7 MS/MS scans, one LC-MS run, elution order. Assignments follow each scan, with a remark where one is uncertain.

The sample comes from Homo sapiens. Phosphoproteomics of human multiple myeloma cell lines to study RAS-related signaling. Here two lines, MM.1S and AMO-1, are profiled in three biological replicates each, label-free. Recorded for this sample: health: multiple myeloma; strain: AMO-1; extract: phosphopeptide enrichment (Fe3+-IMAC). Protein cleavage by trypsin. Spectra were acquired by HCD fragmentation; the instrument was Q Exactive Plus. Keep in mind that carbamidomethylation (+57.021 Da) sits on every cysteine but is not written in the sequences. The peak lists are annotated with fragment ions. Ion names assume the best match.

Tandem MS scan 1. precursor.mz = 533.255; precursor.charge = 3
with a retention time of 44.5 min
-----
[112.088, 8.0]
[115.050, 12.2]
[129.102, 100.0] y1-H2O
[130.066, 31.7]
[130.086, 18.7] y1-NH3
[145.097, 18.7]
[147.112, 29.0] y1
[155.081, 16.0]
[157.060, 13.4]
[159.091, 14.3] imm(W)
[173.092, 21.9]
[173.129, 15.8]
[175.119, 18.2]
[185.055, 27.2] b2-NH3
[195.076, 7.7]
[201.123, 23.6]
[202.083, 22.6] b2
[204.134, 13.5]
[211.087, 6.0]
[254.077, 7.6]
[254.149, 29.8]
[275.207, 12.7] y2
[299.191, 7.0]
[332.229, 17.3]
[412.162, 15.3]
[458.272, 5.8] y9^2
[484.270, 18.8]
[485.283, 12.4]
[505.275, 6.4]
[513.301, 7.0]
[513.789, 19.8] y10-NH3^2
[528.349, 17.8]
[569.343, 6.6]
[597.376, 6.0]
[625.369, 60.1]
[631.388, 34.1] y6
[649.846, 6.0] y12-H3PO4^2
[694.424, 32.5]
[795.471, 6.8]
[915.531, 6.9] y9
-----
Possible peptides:
1) SNS[Phospho]WQGNLGGNKKK (confidence 90%)

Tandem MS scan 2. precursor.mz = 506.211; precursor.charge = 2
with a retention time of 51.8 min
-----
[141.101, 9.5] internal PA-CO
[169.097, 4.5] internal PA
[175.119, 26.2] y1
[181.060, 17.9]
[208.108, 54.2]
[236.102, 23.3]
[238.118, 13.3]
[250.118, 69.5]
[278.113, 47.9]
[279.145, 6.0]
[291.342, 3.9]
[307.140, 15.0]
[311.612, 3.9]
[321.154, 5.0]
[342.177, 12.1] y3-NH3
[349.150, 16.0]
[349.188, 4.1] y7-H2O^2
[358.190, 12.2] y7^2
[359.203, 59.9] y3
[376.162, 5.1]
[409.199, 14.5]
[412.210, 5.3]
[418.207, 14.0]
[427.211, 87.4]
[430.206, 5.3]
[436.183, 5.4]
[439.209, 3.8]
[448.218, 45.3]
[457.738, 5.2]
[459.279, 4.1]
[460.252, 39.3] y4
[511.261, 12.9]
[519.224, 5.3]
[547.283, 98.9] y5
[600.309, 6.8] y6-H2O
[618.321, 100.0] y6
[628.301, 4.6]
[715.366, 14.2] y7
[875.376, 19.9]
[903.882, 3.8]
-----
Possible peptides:
1) [Acetyl]-SS[Phospho]PASTPSR (confidence 75%)
2) [Acetyl]-S[Phospho]SPASTPSR (confidence 20%)
The site of the modification is ambiguous.

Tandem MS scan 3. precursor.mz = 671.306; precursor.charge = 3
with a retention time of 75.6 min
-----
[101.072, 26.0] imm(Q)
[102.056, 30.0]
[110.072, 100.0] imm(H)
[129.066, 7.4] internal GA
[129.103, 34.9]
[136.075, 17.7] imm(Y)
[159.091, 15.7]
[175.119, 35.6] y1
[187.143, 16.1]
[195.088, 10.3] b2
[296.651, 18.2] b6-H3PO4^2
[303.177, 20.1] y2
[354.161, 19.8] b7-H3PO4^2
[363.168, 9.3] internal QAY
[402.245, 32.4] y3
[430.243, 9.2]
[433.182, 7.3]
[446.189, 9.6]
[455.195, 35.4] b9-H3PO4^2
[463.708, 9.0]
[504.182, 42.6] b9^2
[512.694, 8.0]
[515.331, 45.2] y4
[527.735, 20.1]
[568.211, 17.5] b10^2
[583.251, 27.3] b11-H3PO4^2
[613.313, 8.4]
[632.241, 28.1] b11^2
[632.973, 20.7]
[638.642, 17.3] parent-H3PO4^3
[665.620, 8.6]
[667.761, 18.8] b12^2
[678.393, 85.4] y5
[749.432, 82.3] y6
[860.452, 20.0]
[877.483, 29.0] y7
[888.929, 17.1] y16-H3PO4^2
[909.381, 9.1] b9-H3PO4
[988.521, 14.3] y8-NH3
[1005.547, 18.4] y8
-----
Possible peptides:
1) HGARTS[Phospho]DSDQQAYLVQR (confidence 70%)
2) HGART[Phospho]SDSDQQAYLVQR (confidence 20%)
3) HGARTSDS[Phospho]DQQAYLVQR (confidence 10%)
The site of the modification is ambiguous.

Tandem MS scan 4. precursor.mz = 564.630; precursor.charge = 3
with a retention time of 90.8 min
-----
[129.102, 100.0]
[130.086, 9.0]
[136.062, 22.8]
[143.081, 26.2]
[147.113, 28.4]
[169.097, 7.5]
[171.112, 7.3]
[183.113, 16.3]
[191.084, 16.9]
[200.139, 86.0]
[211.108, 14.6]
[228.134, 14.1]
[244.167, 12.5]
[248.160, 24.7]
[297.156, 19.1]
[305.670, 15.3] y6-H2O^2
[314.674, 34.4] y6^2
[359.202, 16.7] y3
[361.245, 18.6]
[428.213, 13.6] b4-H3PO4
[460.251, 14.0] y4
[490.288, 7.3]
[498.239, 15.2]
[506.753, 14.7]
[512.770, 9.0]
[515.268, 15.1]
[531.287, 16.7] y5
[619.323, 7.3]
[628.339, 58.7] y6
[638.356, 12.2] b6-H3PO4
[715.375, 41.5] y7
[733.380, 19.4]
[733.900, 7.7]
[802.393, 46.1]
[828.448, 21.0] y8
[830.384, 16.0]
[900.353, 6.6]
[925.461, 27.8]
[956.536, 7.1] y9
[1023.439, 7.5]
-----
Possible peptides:
1) KTES[Phospho]PIKLSPATPSR (confidence 80%)
2) KT[Phospho]ESPIKLSPATPSR (confidence 15%)
The site of the modification is ambiguous.

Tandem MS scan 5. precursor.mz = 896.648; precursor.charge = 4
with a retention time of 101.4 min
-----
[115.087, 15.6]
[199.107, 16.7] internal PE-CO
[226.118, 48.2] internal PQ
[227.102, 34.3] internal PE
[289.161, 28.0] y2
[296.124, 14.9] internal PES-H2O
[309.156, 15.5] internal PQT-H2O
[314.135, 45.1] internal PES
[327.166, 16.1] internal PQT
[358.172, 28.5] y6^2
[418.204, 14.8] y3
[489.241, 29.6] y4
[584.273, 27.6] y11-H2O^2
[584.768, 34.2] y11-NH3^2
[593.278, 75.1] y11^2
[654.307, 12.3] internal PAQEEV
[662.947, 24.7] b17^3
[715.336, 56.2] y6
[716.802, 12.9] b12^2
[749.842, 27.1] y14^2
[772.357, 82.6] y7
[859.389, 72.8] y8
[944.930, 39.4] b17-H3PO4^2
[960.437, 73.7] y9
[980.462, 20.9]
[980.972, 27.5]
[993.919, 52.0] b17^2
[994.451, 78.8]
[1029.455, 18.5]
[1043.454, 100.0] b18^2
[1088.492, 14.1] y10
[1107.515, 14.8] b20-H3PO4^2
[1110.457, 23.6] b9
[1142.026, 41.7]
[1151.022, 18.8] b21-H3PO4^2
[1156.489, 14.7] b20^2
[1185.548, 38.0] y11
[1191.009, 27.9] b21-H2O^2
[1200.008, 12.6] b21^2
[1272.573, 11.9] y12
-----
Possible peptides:
1) ARRSS[Phospho]EEVDGQHPAQEEVPESPQTSGPEAENR (confidence 45%)
2) ARRS[Phospho]SEEVDGQHPAQEEVPESPQTSGPEAENR (confidence 40%)
The site of the modification is ambiguous.

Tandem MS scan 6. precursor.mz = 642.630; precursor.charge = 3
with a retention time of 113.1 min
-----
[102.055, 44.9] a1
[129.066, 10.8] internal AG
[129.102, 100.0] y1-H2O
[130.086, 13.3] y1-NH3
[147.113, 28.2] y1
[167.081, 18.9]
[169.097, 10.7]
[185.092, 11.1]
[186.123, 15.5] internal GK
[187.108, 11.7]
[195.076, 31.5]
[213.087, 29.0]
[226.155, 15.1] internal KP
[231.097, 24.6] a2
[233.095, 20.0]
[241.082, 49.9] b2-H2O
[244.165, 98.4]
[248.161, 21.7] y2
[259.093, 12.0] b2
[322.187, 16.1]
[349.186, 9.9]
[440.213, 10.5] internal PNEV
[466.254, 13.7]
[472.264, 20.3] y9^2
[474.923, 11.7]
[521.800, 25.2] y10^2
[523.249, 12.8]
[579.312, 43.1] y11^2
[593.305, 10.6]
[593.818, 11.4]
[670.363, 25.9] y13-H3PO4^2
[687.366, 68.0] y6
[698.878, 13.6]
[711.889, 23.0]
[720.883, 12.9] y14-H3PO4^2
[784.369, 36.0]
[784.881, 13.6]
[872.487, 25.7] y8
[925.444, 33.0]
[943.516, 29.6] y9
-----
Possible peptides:
1) EEETS[Phospho]IDVAGKPNEVTK (confidence 95%)

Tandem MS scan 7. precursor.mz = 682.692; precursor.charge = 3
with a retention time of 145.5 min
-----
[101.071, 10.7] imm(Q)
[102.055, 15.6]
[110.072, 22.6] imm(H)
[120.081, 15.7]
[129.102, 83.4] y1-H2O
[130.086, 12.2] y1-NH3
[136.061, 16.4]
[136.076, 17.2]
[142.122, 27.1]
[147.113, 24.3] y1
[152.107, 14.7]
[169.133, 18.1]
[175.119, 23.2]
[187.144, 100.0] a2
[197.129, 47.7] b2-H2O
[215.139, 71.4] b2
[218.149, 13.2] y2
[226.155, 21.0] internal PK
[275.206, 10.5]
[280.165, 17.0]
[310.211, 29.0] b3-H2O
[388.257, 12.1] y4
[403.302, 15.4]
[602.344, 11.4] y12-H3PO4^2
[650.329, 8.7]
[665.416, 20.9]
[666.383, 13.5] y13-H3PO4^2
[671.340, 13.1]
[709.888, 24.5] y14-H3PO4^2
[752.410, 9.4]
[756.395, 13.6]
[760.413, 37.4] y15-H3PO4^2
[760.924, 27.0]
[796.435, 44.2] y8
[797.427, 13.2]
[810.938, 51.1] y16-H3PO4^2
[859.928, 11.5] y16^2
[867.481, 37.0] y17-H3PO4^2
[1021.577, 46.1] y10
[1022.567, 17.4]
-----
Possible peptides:
1) LTLTTSQS[Phospho]LPKPSSHGLAK (confidence 90%)
2) LTLTTS[Phospho]QSLPKPSSHGLAK (confidence 5%)
The site of the modification is ambiguous.